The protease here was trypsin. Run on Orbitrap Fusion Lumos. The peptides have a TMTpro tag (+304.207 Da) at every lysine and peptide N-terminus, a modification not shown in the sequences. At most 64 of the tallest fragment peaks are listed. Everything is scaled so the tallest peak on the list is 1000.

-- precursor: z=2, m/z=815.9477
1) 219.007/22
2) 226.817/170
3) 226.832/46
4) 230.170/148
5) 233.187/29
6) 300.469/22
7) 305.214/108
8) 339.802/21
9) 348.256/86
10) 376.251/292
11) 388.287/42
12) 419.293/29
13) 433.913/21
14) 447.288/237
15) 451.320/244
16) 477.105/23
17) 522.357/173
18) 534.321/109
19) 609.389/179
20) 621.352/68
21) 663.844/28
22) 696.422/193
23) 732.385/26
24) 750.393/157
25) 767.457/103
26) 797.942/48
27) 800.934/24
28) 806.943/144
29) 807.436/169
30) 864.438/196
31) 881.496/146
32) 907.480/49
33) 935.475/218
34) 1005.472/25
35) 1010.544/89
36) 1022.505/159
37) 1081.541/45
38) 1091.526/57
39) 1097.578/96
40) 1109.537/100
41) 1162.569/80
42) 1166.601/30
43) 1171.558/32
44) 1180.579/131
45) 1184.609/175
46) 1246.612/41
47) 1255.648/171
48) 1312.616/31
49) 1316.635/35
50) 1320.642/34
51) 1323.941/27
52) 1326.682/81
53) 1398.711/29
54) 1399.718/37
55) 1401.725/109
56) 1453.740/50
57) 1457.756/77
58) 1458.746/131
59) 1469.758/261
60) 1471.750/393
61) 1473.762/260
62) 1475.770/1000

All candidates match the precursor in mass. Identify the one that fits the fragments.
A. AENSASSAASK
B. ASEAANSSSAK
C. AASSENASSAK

The answer is AASSENASSAK, option C.

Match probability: 99%
Peaks accounted for: 376.251 b1+, 451.320 y1+, 447.288 b2+, 935.475 b7+, 864.438 b6+, 696.422 y4+, 609.389 y3+, 1184.609 y9+, 522.357 y2+, 1255.648 y10+, 807.436 p-NH3++, 1022.505 b8+, 750.393 b5+, 881.496 y6+, 806.943 p-H2O++, 1180.579 b10+, 534.321 b3+, 305.214 whole tag, 767.457 y5+, 1109.537 b9+, 1097.578 y8+, 1010.544 y7+, 348.256 a1+, 1162.569 b10-H2O+, 621.352 b4+, 1091.526 b9-H2O+, 907.480 a7+, 1081.541 a9+, 1166.601 y9-H2O+, 419.293 a2+, 732.385 b5-H2O+, 1005.472 b8-NH3+